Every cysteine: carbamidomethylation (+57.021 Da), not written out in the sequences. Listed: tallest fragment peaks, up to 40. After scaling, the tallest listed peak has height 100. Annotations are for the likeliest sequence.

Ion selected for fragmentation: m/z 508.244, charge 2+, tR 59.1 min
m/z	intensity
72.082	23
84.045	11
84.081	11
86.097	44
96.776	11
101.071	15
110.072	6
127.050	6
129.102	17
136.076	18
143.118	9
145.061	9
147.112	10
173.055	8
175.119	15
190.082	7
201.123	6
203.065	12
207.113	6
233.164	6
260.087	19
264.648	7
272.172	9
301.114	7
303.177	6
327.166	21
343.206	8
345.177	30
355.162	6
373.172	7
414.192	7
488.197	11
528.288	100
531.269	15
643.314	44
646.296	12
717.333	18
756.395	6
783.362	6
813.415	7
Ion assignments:
y(1) +R 175.12
y(2) +Q 303.18
y(5) +PAG 528.29
y(5)++ 264.65
y(6) +D 643.31
y(7) +I 756.40
y(8) +G 813.42
b(2) +SN(deam) 203.07
b(3) +G 260.09
b(4) +I 373.17
b(5) +D 488.20
b(4)-H2O 355.16
a(4) 345.18
int. N(deam)G-CO 145.06
int. N(deam)G 173.06
imm(Q-NH3) 84.05
imm(L/I) 86.10
imm(Q) 101.07
Interpretation: SN(deam)GIDPAGQR, very strong
PTMs: deamidation on N2; Share of listed intensity explained: 60%; Bond coverage: 6 of 9; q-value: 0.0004

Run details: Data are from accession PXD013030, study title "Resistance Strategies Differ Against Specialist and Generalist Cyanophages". Sample details: organism: Synechococcus; treatment: cyanophage infection. The proteins were cleaved with trypsin. Peptides were fragmented with HCD and the spectra were recorded on Q Exactive.